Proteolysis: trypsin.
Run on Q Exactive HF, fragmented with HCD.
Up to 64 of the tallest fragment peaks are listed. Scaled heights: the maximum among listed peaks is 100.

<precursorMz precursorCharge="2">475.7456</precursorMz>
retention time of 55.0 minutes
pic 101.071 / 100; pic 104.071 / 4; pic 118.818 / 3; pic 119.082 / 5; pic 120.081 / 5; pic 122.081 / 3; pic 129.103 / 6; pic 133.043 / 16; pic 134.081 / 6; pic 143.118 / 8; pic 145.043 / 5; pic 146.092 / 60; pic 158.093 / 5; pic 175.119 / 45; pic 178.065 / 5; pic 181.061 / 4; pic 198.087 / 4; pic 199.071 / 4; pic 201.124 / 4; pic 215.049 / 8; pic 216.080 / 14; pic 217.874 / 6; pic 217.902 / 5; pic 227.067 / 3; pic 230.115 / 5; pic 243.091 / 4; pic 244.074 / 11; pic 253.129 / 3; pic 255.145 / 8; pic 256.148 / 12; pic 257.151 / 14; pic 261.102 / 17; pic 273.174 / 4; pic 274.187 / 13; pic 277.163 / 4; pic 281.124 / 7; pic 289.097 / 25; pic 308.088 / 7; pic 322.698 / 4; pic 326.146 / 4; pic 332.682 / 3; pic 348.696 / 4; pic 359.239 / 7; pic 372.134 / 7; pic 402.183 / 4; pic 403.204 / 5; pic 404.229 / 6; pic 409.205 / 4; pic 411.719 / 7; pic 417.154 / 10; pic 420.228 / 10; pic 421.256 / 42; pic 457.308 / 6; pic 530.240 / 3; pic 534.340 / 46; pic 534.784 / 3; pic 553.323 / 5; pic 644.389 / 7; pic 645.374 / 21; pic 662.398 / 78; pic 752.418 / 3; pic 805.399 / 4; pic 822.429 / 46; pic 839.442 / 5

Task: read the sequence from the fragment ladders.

A neutral mass of 949.477 Da follows from the precursor at m/z 475.7456 with charge 2+.

y ions in order from the C-terminus, measured from water plus a proton (19.018):
y1 175.119: +156.101 = R
y2 274.187: +99.068 = V
y3 421.256: +147.069 = F
y4 534.340: +113.084 = L/I
y5 662.398: +128.058 = Q
y6 822.429: +160.031 = C(+57.02)
What remains between the final y ion and the whole peptide (MH+)? 128.05 = A with the terminal +57.02

b series from the N-terminal end, starting value H+ (1.007):
b2 289.097: +288.090 = a gap that may be C(+57.02) + Q (this step gives no order)
b3 417.154: +128.057 = Q
b4 530.240: +113.086 = L/I
Spacing between the final b ion and MH+ minus water: 402.23 = a stretch that the mass alone does not identify

(cam)-AC(cam)QIFVR is the matched peptide, and its calculated mass is 949.480 Da. The steps do not tell L from I, so the letters chosen there are not shown by the ladders.

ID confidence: 85%
Fragment matches: 101.071 a1, 120.081 imm(F), 133.043 imm(C(cam)), 158.093 y1-NH3, 175.119 y1, 261.102 a2, 274.187 y2, 289.097 b2, 402.183 internal C(cam)QI, 403.204 y6-NH3++, 404.229 y3-NH3, 411.719 y6++, 417.154 b3, 421.256 y3, 530.240 b4, 534.340 y4, 645.374 y5-NH3, 662.398 y5, 805.399 y6-NH3, 822.429 y6